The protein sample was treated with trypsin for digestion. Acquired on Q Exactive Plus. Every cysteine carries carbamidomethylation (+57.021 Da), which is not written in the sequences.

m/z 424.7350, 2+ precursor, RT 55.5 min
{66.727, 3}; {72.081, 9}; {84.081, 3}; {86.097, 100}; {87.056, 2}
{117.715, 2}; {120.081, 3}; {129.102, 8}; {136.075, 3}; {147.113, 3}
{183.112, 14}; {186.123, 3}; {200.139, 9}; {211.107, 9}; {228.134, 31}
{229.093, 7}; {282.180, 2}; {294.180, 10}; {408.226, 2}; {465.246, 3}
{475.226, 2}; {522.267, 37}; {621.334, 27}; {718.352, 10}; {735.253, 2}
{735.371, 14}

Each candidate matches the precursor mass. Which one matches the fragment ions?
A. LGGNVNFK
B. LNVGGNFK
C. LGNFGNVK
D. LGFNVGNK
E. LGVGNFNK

B, which is LNVGGNFK. Matched b and y ions by option: 6 for A, 8 for B, 2 for C, 2 for D and 4 for E.

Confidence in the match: 0.99
Assigned peaks: 147.113 y1; 294.180 y2; 408.226 y3; 465.246 y4; 522.267 y5; 621.334 y6; 735.371 y7; 228.134 b2; 129.102 y1-H2O; 718.352 y7-NH3; 211.107 b2-NH3; 200.139 a2; 229.093 int. GGN; 72.081 immonium V; 84.081 immonium K-NH3; 86.097 immonium L/I; 87.056 immonium N; 120.081 immonium F